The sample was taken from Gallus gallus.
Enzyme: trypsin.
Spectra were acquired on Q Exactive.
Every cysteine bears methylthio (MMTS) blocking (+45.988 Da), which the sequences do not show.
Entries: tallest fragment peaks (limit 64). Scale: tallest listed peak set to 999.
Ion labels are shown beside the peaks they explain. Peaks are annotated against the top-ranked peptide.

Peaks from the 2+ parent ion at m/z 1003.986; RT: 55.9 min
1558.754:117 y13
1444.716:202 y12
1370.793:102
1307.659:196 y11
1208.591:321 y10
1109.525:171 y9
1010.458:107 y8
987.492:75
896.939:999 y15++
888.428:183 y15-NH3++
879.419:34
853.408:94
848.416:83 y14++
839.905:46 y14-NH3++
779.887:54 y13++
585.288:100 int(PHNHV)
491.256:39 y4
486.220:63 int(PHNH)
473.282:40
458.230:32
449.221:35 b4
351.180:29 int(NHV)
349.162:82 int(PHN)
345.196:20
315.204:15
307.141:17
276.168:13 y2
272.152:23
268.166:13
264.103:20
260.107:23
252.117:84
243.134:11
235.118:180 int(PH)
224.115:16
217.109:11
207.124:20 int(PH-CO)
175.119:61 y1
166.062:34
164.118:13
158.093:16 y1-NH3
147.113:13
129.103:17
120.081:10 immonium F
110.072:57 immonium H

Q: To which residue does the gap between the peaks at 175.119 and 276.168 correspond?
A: Difference 101.049, in line with threonine (T) (residue mass 101.048).

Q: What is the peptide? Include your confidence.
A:
1. VDPHNHVVVDEFQNTTR (prob. 99%)